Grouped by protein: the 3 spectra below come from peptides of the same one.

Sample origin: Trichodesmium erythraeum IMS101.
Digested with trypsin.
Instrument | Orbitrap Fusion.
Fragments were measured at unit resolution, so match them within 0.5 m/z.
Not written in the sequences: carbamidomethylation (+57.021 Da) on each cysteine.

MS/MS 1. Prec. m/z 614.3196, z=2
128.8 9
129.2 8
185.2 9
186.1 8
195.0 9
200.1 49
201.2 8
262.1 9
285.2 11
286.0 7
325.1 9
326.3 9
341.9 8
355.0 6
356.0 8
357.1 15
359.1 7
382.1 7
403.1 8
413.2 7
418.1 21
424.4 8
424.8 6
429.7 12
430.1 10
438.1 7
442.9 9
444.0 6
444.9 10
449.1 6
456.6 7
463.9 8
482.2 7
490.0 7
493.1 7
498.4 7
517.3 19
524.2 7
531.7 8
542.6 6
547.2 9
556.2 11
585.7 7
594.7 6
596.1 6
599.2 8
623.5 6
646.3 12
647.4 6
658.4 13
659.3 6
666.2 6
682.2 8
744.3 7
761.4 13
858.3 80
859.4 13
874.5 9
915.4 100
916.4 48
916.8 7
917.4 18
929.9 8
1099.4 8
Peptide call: GAALGPDEVAATR
Estimated confidence: secure
Fragment matches: {"418.1": "y4", "517.3": "y5 +V", "646.3": "y6 +E", "761.4": "y7 +D", "858.3": "y8 +P", "429.7": "y8++", "915.4": "y9 +G", "1099.4": "y11 +AL", "585.7": "y12++ +A", "129.2": "b2 +GA", "200.1": "b3 +A", "744.3": "y7-NH3", "285.2": "a4", "647.4": "y6 isotope", "859.4": "y8 isotope", "916.4": "y9 isotope"}

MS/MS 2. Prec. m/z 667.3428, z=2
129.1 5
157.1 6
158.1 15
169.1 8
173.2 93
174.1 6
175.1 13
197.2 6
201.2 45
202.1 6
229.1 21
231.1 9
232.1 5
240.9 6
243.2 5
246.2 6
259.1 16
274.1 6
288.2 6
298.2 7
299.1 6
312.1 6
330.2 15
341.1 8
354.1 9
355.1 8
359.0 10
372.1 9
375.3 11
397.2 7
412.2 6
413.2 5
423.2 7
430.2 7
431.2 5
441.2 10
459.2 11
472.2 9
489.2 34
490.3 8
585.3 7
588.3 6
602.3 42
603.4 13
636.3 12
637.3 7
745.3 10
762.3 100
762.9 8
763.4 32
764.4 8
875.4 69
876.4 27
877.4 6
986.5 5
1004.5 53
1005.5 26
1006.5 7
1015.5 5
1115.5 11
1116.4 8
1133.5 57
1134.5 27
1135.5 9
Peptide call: SLEELCINSIR
Estimated confidence: secure
Fragment matches: {"175.1": "y1 +R", "288.2": "y2 +I", "375.3": "y3 +S", "489.2": "y4 +N", "602.3": "y5 +I", "762.3": "y6 +C", "875.4": "y7 +L", "1004.5": "y8 +E", "1133.5": "y9 +E", "201.2": "b2 +SL", "330.2": "b3 +E", "459.2": "b4 +E", "157.1": "y1-H2O", "158.1": "y1-NH3", "472.2": "y4-NH3", "585.3": "y5-NH3", "745.3": "y6-NH3", "986.5": "y8-H2O", "1115.5": "y9-H2O", "312.1": "b3-H2O", "441.2": "b4-H2O", "173.2": "a2", "490.3": "y4 isotope", "603.4": "y5 isotope", "876.4": "y7 isotope", "1005.5": "y8 isotope", "1134.5": "y9 isotope"}

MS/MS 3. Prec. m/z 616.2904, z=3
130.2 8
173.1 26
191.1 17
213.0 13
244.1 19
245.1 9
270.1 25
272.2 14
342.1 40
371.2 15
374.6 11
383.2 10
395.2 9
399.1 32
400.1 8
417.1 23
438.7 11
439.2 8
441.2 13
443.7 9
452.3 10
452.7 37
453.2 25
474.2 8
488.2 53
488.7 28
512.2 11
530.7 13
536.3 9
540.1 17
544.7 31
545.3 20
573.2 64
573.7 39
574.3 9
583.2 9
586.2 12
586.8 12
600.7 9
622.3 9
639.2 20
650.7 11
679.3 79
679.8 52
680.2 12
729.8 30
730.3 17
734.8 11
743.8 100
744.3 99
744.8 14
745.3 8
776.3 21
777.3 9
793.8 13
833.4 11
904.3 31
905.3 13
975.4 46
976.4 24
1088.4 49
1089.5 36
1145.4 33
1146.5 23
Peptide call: ADTHDVHGAALGPDEVAAT
Estimated confidence: secure
Fragment matches: {"191.1": "y2 +AT", "213.0": "b4++", "540.1": "b5 +D", "639.2": "b6 +V", "776.3": "b7 +H", "833.4": "b8 +G", "417.1": "b8++", "904.3": "b9 +A", "452.7": "b9++", "975.4": "b10 +A", "488.2": "b10++", "1088.4": "b11 +L", "544.7": "b11++", "1145.4": "b12 +G", "573.2": "b12++", "679.3": "b14++ +PD", "743.8": "b15++ +E", "793.8": "b16++ +V", "244.1": "y3-H2O", "443.7": "b9-H2O++", "734.8": "b15-H2O++", "512.2": "a5", "777.3": "b7 isotope", "905.3": "b9 isotope", "976.4": "b10 isotope", "1089.5": "b11 isotope", "1146.5": "b12 isotope"}

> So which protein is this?
Transketolase (Tery_0450, Q119B5).

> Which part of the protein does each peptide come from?
SLEELCINSIR (7-17), ADTHDVHGAALGPDEVAAT (262-280), GAALGPDEVAATR (269-281).

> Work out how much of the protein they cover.
Coverage 5% (31/672 residues).